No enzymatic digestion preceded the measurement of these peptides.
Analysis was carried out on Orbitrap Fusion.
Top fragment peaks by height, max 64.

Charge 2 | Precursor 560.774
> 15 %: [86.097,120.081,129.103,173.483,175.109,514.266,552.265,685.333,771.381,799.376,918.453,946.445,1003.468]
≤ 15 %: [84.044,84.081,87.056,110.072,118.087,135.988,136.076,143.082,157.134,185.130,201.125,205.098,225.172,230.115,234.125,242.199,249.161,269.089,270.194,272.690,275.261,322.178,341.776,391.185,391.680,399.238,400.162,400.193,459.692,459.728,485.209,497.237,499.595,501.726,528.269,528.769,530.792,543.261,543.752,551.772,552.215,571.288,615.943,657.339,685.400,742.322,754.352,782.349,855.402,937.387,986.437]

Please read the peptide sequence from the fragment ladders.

Since the precursor at m/z 560.774 has charge 2+, its neutral mass is 1119.533 Da.

y ions read from the C-terminal end; the starting point is water plus a proton (19.018):
y1 118.087: +99.069 = V
y2 175.109: +57.022 = G
y3 322.178: +147.069 = F
What is left from the last y ion to MH+: 798.36 = an unassigned stretch

b series, read from the N-terminus, beginning at a proton (1.007):
b2 270.194: +269.187 = a gap (could be L/I + R, in either order)
b3 399.238: +129.044 = E
b4 514.266: +115.028 = D
b5 571.288: +57.022 = G
b6 685.333: +114.045 = N
b7 799.376: +114.043 = N
b8 946.445: +147.069 = F
b9 1003.468: +57.023 = G
Remainder from the last b ion to MH+ minus water: 99.06 = V

These steps get as far as {269.187}EDGNNFGV, leaving the gaps open.

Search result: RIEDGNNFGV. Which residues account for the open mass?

269.187: RI, 269.185 by calculation
Whole peptide: calculated 1119.531 Da, measured 1119.533.

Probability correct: 99%
Annotated peaks: 84.044 [immonium E-18] | 86.097 [immonium L/I] | 87.056 [immonium N] | 118.087 [y(1)] | 120.081 [immonium F] | 175.109 [y(2)] | 205.098 [internal FG] | 242.199 [a(2)] | 270.194 [b(2)] | 322.178 [y(3)] | 391.185 [b(7)-18^2+] | 391.680 [b(7)-17^2+] | 399.238 [b(3)] | 400.193 [b(7)^2+] | 497.237 [b(4)-17] | 514.266 [b(4)] | 551.772 [p-18^2+] | 552.265 [p-17^2+] | 571.288 [b(5)] | 657.339 [a(6)] | 685.333 [b(6)] | 771.381 [a(7)] | 782.349 [b(7)-17] | 799.376 [b(7)] | 918.453 [a(8)] | 946.445 [b(8)] | 986.437 [b(9)-17] | 1003.468 [b(9)]